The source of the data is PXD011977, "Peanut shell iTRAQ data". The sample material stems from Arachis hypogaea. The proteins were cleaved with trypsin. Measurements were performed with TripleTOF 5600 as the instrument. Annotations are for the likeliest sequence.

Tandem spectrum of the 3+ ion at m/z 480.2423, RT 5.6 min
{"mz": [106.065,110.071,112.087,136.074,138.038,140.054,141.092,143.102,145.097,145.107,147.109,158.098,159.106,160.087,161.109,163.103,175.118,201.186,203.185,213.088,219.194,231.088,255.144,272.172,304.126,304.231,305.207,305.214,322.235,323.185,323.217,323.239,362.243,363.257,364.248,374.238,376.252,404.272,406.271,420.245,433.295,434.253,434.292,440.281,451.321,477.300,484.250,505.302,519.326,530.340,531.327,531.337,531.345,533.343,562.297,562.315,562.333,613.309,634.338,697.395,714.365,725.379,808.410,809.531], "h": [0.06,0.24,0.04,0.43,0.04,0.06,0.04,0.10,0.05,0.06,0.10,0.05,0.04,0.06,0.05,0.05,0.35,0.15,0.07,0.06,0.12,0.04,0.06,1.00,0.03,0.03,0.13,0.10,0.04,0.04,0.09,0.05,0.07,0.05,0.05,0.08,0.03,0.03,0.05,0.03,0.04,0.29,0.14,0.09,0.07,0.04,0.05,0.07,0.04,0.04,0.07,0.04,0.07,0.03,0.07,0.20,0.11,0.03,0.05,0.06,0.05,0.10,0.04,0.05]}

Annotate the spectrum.
mz,ion
112.087,immonium R-NH3
136.074,immonium Y
175.118,y1
213.088,PD internal
255.144,y2-NH3
272.172,y2
305.214,cleaved tag
434.253,b1
477.300,a2
484.250,y4
505.302,b2
562.315,b3
725.379,b4
808.410,b5-H2O

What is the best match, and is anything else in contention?
#1 [iTRAQ8plex]-EAGYTEPDPR (prob. 0.99)

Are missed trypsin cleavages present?
Zero.